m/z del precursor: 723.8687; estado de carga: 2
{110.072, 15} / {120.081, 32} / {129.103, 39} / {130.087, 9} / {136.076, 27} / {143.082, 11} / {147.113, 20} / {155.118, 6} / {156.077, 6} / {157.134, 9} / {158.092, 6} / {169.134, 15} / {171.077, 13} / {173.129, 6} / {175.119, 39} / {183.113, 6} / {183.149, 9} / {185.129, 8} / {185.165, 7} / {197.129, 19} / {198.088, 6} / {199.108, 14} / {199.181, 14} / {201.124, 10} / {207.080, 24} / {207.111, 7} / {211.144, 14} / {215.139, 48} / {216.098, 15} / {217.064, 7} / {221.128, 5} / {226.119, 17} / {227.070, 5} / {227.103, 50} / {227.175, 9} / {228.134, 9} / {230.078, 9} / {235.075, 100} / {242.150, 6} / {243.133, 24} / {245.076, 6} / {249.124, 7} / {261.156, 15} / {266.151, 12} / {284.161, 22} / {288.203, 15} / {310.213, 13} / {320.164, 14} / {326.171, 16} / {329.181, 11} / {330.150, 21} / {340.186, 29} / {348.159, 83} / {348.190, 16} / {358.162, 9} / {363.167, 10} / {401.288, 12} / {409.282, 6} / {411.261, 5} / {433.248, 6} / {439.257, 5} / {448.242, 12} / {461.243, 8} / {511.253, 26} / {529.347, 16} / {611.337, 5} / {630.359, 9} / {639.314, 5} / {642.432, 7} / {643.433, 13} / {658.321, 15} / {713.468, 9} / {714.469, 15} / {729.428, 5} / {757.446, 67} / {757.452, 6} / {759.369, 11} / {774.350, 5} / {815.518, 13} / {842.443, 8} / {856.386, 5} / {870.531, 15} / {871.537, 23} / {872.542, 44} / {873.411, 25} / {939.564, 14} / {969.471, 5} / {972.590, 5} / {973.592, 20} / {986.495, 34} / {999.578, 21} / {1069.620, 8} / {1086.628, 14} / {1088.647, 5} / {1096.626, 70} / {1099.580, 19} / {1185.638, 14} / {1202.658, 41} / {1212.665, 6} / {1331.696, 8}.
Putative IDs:
- M(ox)SLIINTFYSNK (0.99)
Modified residues: oxidation on M1
Formula: C65H103N15O20S
Calculated mass: 1445.7225 Da
Backbone bonds with an ion: 10 of 11
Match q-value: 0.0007
Neutral mass: 1445.723 Da
Peptide ends: one end was not made by the enzyme
Peak identities: 120.081 is imm(F), 129.103 is y1-H2O, 130.087 is y1-NH3, 136.076 is imm(Y), 147.113 is y1, 171.077 is b2-CH4SO, 207.080 is a2, 217.064 is b2-H2O, 235.075 is b2, 261.156 is y2, 284.161 is b3-CH4SO, 320.164 is a3, 329.181 is int. INT, 330.150 is b3-H2O, 348.159 is b3, 348.190 is y3, 363.167 is int. NTF, 433.248 is a4, 461.243 is b4, 511.253 is y4, 658.321 is y5, 759.369 is y6, 856.386 is y7-NH3, 873.411 is y7, 969.471 is y8-NH3, 986.495 is y8, 1099.580 is y9, 1212.665 is y10

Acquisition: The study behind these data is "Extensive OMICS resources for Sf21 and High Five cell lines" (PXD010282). Species listed for the study: Spodoptera frugiperda and Trichoplusia ni. Sample conditions: strain: Sf21; material: cells; extract: tryptic peptides, high pH reversed-phase prefractionated; method: MaxQuant Andromeda peak list, HCD FTMS. Proteolysis was carried out with trypsin. These are deconvoluted peaks, so an ion of higher charge, the precursor included, can appear at its 1+ m/z.